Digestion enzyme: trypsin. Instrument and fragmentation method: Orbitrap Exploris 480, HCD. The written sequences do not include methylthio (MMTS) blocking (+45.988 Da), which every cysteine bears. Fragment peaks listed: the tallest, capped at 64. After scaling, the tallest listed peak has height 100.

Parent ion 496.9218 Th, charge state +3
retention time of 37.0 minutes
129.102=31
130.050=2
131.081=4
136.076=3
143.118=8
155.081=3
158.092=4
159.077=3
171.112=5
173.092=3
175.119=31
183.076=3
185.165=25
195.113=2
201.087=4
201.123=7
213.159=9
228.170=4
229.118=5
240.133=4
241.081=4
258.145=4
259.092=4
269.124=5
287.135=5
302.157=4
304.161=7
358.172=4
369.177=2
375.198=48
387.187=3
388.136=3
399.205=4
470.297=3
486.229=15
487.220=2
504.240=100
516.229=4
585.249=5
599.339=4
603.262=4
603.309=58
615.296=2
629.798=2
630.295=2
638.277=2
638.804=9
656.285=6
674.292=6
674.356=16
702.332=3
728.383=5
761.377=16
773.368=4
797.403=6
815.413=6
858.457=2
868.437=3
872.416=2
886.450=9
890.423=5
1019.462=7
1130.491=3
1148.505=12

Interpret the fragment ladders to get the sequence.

The precursor at m/z 496.9218 with charge 3+ has a neutral mass of 1487.744 Da.

y ions read from the C-terminal end; the starting point is water plus a proton (19.018):
y1 175.119: +156.101 = R
y2 304.161: +129.042 = E
y3 375.198: +71.037 = A
y4 504.240: +129.042 = E
y5 603.309: +99.069 = V
y7 761.377: +158.068 = a gap that could be A + S, or G + T
y8 890.423: +129.046 = E
y9 1019.462: +129.039 = E
y10 1148.505: +129.043 = E
Difference between MH+ and the last y ion: 340.25 = residues left unassigned

From the N-terminus, the b series, with one proton (1.007) as its origin:
b2 213.159: +212.152 = a gap that could be L/I + V
b4 470.297: +257.138 = a gap that could be E + K, or R + T
b5 599.339: +129.042 = E
b6 728.383: +129.044 = E
b7 815.413: +87.030 = S
b8 886.450: +71.037 = A

Across the two ladders, b 213.159 to the complement of y 1148.505: 128.09 = K

From these steps alone: [212.152 Da]KEEESAVEAER.

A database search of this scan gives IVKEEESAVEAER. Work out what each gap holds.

IV weighs 212.152, for the gap of 212.152.
Calculated mass 1487.747 Da; observed 1487.744 Da.

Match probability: 0.99
Fragment annotation: 175.119 y1; 304.161 y2; 375.198 y3; 504.240 y4; 603.309 y5; 302.157 y5++; 761.377 y7; 890.423 y8; 1019.462 y9; 1148.505 y10; 638.804 y11++; 213.159 b2; 470.297 b4; 599.339 b5; 728.383 b6; 815.413 b7; 886.450 b8; 158.092 y1-NH3; 287.135 y2-NH3; 358.172 y3-NH3; 486.229 y4-H2O; 872.416 y8-H2O; 1130.491 y10-H2O; 629.798 y11-H2O++; 630.295 y11-NH3++; 797.403 b7-H2O; 399.205 b7-H2O++; 868.437 b8-H2O; 185.165 a2; 858.457 a8; 131.081 int SA-CO; 143.118 int AV-CO; 159.077 int SA; 171.112 int AV; 173.092 int EA-CO; 183.076 int EA-H2O; 201.087 int EA; 201.123 int VE-CO; 228.170 int VK; 229.118 int VE; 240.133 int KE-H2O; 241.081 int EE-H2O; 258.145 int KE; 259.092 int EE; 369.177 int KEE-H2O; 387.187 int KEE; 388.136 int EEE; 516.229 int KEEE